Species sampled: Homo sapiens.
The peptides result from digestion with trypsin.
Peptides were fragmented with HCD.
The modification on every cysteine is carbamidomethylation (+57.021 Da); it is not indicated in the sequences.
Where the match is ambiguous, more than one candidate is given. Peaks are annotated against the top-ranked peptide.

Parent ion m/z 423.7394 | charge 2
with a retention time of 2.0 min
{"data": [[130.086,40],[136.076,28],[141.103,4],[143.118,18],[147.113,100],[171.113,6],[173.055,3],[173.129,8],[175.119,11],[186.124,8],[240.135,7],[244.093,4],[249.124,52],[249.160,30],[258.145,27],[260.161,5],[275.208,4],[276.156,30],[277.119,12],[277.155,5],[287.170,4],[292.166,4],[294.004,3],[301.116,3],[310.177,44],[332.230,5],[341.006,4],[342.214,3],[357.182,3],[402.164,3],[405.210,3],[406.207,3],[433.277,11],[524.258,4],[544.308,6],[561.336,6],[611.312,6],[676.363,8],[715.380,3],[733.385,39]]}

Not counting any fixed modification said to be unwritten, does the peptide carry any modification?
No, none to report.

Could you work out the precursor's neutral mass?
845.464 Da = 2 × (m/z − 1.00728).

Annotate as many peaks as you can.
  130.086 y1-NH3
  143.118 a2
  147.113 y1
  171.113 b2
  173.055 internal GD
  186.124 internal GK
  244.093 internal DQ
  258.145 a3
  275.208 y2
  287.170 internal TGK
  301.116 internal GDQ
  332.230 y3
  402.164 internal GDQT
  433.277 y4
  544.308 y5-NH3
  561.336 y5
  676.363 y6
  715.380 y7-H2O
  733.385 y7

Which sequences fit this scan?
LGDQTGKK - 0.99

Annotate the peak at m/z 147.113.
The signal at m/z 147.113 is annotated y1: the last residue (K), charge 1+.